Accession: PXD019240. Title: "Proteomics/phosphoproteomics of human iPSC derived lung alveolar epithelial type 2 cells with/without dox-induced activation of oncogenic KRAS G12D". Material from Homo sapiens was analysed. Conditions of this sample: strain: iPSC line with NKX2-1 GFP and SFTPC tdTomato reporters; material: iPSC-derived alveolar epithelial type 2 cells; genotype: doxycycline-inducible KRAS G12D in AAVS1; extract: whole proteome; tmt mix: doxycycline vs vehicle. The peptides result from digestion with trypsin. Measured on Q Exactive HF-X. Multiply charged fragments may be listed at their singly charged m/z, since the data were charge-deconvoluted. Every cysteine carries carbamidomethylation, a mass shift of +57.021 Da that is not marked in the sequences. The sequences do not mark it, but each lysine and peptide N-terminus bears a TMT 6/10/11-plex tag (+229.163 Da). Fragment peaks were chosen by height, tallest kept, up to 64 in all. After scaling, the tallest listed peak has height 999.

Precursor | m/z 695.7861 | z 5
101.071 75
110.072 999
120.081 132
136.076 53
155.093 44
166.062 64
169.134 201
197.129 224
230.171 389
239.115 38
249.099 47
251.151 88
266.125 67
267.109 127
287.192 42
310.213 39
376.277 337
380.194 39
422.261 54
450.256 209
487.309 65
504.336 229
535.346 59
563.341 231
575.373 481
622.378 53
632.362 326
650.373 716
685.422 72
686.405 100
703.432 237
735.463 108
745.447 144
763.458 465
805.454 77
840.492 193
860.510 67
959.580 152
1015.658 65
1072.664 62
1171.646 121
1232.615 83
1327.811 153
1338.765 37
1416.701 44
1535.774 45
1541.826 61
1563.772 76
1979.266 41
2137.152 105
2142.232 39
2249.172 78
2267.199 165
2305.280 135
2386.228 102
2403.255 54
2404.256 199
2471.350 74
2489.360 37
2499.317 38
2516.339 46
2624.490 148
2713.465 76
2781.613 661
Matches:
1) GYISIPVIHEQNVTRPAAQPSFHQAQK, probability 99%
Modifications: only the fixed ones
Mass error: +0.1 ppm
Explained intensity: 74%
Cleavages seen: 15 of 26
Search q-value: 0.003
Protein's organism: Homo sapiens
Measured neutral mass: 3473.894 Da
Order taken from the database: H9-E10, Q11-Q19, P20-F22
Peaks accounted for: 101.07: immonium Q, 110.07: immonium H, 120.08: immonium F, 136.08: immonium Y, 169.13: PV-CO internal, 197.13: PV internal, 230.17: whole tag, 239.12: HE-CO internal, 249.10: HE-H2O internal, 251.15: IH internal, 266.13: HQ internal, 267.11: HE internal, 287.19: b1, 310.21: IPV internal, 376.28: y1, 380.19: IHE internal, 422.26: a2, 450.26: b2, 487.31: y2-NH3, 504.34: y2, 535.35: a3, 563.34: b3, 575.37: y3, 622.38: a4, 650.37: b4, 685.42: y4-H2O, 686.41: y4-NH3, 703.43: y4, 735.46: a5, 745.45: b5-H2O, 763.46: b5, 840.49: y5, 860.51: b6, 959.58: b7, 1072.66: b8, 1171.65: y8, 1338.77: b10, 2137.15: y17, 2249.17: y18-NH3, 2386.23: y19-NH3, 2403.26: y19, 2471.35: b21-NH3, 2499.32: y20-NH3, 2516.34: y20